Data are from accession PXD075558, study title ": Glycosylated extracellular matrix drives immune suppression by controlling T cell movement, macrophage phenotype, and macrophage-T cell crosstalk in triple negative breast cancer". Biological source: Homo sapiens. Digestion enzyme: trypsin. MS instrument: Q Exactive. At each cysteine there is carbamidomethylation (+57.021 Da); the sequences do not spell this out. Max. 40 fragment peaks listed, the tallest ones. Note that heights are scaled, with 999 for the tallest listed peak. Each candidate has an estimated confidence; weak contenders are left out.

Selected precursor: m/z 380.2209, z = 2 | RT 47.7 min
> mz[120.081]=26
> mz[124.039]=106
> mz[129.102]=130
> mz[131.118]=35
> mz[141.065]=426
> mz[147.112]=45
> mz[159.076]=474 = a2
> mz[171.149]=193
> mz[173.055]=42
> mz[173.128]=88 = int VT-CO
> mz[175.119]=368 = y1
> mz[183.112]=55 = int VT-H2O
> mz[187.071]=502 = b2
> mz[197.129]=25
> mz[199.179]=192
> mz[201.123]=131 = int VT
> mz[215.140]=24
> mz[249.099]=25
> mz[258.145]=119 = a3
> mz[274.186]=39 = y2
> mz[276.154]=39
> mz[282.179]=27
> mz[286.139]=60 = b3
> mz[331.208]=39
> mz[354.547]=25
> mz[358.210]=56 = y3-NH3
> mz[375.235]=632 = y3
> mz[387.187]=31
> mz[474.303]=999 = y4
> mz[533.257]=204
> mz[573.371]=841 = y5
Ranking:
1. GEVVTVR [0.99]
Chemical formula: C32H58N10O11 | Error: -1.8 ppm | Matched intensity: 73% | Protein match: Golgi resident protein GCP60 (ACBD3, Q9H3P7) | Species: Homo sapiens